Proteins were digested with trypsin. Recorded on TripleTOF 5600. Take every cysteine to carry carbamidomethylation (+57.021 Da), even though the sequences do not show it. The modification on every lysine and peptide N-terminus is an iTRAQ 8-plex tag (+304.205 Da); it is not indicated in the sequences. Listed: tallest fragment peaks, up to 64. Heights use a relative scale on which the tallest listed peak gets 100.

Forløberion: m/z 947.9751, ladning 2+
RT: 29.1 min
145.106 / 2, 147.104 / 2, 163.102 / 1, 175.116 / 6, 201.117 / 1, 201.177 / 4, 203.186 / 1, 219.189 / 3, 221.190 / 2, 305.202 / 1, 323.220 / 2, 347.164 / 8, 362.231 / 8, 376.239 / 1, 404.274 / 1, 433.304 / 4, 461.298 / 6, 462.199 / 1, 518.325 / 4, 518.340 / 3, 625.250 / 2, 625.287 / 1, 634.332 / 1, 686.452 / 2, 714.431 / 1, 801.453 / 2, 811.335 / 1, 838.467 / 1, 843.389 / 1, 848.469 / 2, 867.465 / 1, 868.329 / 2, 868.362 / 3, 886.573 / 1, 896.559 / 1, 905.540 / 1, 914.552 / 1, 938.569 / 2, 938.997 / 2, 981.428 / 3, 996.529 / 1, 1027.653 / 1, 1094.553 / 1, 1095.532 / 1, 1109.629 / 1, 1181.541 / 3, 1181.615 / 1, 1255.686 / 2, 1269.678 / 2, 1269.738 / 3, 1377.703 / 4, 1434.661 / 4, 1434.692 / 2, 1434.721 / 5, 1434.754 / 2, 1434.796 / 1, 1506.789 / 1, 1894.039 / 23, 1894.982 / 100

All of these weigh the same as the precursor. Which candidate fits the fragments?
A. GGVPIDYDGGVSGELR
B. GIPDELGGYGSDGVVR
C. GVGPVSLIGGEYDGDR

C

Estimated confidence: very high, 99%
Peaks accounted for: {"175.116": "y1", "347.164": "y3", "362.231": "b1", "433.304": "a2", "461.298": "b2", "462.199": "y4", "518.325": "b3", "625.250": "y5", "714.431": "b5", "811.335": "y7", "868.329": "y8", "896.559": "b7-H2O", "914.552": "b7", "938.997": "precursor-H2O(2+)", "981.428": "y9", "1027.653": "b8", "1181.541": "y11", "1434.692": "y14", "1894.982": "precursor"}